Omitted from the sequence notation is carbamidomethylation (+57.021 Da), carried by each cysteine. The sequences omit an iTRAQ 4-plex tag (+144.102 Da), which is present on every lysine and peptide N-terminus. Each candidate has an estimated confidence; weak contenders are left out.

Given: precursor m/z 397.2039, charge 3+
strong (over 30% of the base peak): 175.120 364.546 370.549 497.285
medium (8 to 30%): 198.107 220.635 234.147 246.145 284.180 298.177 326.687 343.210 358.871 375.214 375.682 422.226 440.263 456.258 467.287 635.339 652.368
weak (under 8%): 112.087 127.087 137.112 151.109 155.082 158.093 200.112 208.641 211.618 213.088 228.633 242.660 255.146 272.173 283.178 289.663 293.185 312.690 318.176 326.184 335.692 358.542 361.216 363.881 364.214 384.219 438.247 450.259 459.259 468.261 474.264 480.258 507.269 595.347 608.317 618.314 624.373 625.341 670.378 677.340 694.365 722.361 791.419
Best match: RPS(ph)QGPPAR (prob. 99%)
Precursor mass error: +1.0 ppm; Share of listed intensity explained: 61%; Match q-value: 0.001; Source protein: 182 kDa tankyrase-1-binding protein (TNKS1BP1, Q9C0C2); Protein positions: 1543-1551; Protein's organism: Homo sapiens; Observed mass: 1188.590 Da; Order not shown by the fragments: P2-S3, P7-A8
Labelled peaks:
imm. R-NH3: 112.09
GP-CO internal: 127.09
b1 2+: 151.11
GP internal: 155.08
y1-NH3: 158.09
y1: 175.12
y4 2+: 220.64
b3-H3PO4 2+: 234.15
b4-H3PO4 2+: 298.18
y3-NH3: 326.18
b5-H3PO4 2+: 326.69
y3: 343.21
precursor-H3PO4 3+: 364.55
b6-H3PO4 2+: 375.21
y4: 440.26
b8-H3PO4 2+: 459.26
b3-H3PO4: 467.29
y5-NH3: 480.26
y5: 497.29
b4-H3PO4: 595.35
y6-NH3: 608.32
y6: 625.34
b5-H3PO4: 652.37
y7-H3PO4: 694.37
y8-H3PO4: 791.42

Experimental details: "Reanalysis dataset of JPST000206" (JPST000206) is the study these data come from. Source species: Homo sapiens. Experimental condition: strain: HCT116; material: cells; extract: IMAC phosphopeptide enrichment; itraq mix: metastatic clone (116, 117) and non-metastatic parent clone (114, 115). Digestion enzyme: trypsin. Spectrometer: LTQ Orbitrap Velos.